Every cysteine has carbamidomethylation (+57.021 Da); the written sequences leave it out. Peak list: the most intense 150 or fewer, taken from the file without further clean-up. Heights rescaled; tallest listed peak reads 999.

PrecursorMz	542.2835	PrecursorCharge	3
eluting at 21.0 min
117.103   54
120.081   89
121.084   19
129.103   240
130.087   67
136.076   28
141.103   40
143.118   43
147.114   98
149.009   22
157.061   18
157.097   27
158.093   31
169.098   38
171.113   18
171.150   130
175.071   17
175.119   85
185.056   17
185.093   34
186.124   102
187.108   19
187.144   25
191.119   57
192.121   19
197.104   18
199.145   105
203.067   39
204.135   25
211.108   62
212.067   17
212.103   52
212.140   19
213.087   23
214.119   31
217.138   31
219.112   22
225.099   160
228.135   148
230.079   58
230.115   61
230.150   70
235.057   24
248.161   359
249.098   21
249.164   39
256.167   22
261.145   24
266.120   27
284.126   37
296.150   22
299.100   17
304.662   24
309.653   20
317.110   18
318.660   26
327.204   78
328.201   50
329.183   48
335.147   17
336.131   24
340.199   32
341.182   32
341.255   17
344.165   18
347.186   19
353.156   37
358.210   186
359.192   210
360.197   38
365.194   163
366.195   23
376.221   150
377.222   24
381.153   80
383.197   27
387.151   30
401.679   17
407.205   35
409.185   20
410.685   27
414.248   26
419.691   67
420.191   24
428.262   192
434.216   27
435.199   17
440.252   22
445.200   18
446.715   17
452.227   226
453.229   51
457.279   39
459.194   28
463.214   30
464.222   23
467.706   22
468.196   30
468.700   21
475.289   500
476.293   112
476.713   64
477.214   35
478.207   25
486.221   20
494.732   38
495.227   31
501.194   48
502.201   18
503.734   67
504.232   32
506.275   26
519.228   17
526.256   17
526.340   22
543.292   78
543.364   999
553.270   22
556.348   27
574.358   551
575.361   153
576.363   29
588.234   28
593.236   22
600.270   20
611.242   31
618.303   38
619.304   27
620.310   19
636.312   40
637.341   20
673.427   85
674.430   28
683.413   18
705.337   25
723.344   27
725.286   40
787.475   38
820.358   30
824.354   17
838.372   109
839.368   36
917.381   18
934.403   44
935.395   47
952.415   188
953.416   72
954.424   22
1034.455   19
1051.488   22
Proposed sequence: VQHSPSSDNVVVQTK (high, 99%)
Modifications: none
Molecular formula: C68H113N21O25
Precursor mass error: +4.3 ppm
Backbone bonds with an ion: 12 of 14
Measured neutral mass: 1623.829 Da
Fragment ions: y1-18 129.103; y1-17 130.087; y1 147.114; internal-SS-18 157.061; internal-SP-28 157.097; internal-VV-28 171.150; internal-SS 175.071; internal-SD-18 185.056; internal-SP 185.093; internal-NV-28 186.124; internal-HS-28 197.104; internal-VV 199.145; internal-SD 203.067; b2-17 211.108; internal-QT-18 212.103; internal-NV 214.119; internal-HS 225.099; b2 228.135; internal-DN 230.079; internal-QT 230.115; y2-18 230.150; y2 248.161; y2 isotope 249.164; internal-SDN-18 299.100; b6-18^2 309.653; internal-SDN 317.110; b6^2 318.660; internal-VVQ 327.204; internal-VQT 329.183; internal-QHS-18 335.147; b3-18 347.186; internal-QHS 353.156; y3-18 358.210; y3-17 359.192; y3-17 isotope 360.197; b3 365.194; b3 isotope 366.195; y3 376.221; y3 isotope 377.222; internal-PSSD 387.151; internal-HSPS 409.185; b8-18^2 410.685; b8^2 419.691; b8^2 isotope 420.191; b4-18 434.216; b4-17 435.199; b4 452.227; b4 isotope 453.229; y4-18 457.279; b9-18^2 467.706; b9-17^2 468.196; b9-17^2 isotope 468.700; y4 475.289; y4 isotope 476.293; b9^2 476.713; b9^2 isotope 477.214; internal-PSSDN 501.194; internal-PSSDN isotope 502.201; y5-18 556.348; y5 574.358; y5 isotope 575.361; y5 2nd isotope 576.363; b6-18 618.303; b6-18 isotope 619.304; b6-18 2nd isotope 620.310; b6 636.312; y6 673.427; y6 isotope 674.430; b7-18 705.337; b7 723.344; y7 787.475; b8-18 820.358; b8 838.372; b8 isotope 839.368; b9-18 934.403; b9-17 935.395; b9 952.415; b9 isotope 953.416; b9 2nd isotope 954.424; b10-17 1034.455; b10 1051.488

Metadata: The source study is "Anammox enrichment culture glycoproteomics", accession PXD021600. Species listed for the study: Candidatus Kuenenia stuttgartensis and Candidatus Brocadia sapporoensis. Bead-beating lysis, TCA precipitation, reduction/alkylation, trypsin digestion, HLB desalting, optional ZIC glycopeptide enrichment or in-gel digestion; nanoLC C18 on Q Exactive Plus, DDA top10 (MS2 17K or 140K resolution). Conditions of this sample: material: enrichment culture biomass. Protein cleavage by trypsin. Fragmentation was carried out by HCD.